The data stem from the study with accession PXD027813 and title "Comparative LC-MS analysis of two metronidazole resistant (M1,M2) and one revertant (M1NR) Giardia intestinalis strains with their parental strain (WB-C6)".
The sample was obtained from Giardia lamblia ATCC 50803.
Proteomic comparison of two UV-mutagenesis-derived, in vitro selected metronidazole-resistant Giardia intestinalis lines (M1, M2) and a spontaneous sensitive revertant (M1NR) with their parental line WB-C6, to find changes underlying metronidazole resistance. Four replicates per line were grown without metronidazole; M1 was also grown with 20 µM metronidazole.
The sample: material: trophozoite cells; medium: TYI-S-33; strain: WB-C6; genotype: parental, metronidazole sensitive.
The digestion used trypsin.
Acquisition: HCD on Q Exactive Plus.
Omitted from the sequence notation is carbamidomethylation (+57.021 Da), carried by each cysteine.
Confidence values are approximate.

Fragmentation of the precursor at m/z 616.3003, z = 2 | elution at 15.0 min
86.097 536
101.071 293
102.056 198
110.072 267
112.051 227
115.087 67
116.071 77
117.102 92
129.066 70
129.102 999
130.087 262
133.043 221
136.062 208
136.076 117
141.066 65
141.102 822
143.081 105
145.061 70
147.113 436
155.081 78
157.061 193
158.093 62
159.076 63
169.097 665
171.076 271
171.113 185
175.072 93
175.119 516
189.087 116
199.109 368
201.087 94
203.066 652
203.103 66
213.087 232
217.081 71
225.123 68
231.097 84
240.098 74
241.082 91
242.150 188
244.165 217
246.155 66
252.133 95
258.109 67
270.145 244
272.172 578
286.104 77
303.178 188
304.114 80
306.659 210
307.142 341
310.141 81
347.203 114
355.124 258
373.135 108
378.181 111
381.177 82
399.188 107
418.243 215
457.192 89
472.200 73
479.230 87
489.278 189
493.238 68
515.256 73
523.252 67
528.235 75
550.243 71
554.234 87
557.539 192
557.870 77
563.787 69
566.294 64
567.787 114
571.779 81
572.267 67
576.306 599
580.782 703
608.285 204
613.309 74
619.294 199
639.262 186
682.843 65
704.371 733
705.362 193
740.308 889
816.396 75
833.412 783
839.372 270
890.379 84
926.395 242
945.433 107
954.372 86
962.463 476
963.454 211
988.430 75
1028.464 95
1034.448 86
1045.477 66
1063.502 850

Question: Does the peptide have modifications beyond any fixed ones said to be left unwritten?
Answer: The answer is no.

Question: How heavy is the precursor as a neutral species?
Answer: The value is 1230.586 Da, the product of (m/z − 1.00728) and 2.

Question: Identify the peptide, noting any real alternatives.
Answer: APTEEQSAATAR 99%

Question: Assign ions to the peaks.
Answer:
1063.502  y10
141.102  a2
833.412  y8
704.371  y7
580.782  y11++
169.097  b2
576.306  y6
175.119  y1
962.463  y9
101.071  Imm-Q
270.145  b3
418.243  y4
102.056  Imm-E
489.278  y5
242.150  a3
639.262  b6-NH3
347.203  y3
399.188  b4
945.433  y9-NH3
252.133  b3-H2O
457.192  int PTEE
381.177  b4-H2O
571.779  y11-H2O++
528.235  b5
572.267  y11-NH3++
523.252  y10-H2O++
246.155  y2
158.093  y1-NH3

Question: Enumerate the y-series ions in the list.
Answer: y1, y2, y3, y4, y5, y6, y7, y8, y9, y10 and y11.

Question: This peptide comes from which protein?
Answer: Uncharacterized protein (GL50803_0015530, D3KG78, Giardia intestinalis), residues 185 to 196.

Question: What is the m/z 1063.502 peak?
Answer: The signal at m/z 1063.502 corresponds to y10, namely the last 10 residues (TEEQSAATAR), charge 1+.

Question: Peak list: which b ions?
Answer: b2, b3, b4 and b5.